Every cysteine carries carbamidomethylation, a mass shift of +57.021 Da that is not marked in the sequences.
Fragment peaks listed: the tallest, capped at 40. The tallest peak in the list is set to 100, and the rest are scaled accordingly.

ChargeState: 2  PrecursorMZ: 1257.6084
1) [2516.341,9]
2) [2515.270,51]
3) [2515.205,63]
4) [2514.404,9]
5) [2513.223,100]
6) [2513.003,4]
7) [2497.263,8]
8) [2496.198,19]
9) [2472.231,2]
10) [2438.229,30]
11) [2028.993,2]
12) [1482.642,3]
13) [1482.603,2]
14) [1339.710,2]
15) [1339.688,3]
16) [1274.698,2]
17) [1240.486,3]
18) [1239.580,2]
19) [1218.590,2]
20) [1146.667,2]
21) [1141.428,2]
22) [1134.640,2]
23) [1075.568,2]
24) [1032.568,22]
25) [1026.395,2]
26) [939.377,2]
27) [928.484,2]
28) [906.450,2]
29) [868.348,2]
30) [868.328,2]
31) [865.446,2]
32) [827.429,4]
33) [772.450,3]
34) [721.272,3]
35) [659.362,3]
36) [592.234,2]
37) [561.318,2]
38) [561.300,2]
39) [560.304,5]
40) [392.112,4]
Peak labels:
- 560.304: y5
- 659.362: y6 +V
- 772.450: y7 +L
- 1032.568: y9 +PY
- 1274.698: y11 +EI
- 392.112: b3 +M(ox)DE
- 592.234: b5 +LS
- 721.272: b6 +E
- 868.348: b7 +F
- 939.377: b8 +A
- 1026.395: b9 +S
- 1141.428: b10 +D
- 1240.486: b11 +V
- 1482.642: b13 +EI
Peptide call: M(ox)DELSEFASDVEIPYLVGENIK
P(correct): 90%
Other candidates: none in contention
Modified residues: oxidation on M1
Precursor mass error: +5.5 ppm
Explained intensity: 15%
Bonds covered: 12 of 21
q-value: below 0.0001
Protein's organism: Chryseobacterium nematophagum
Observed mass: 2513.202 Da

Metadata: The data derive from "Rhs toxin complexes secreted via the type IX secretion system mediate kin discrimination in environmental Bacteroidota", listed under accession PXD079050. Sample from Chryseobacterium nematophagum. Conditions of this sample: material: culture supernatant (secreted proteins); time: overnight culture; extract: TCA precipitation. Proteolysis was carried out with trypsin. Measurements were performed with timsTOF HT as the instrument.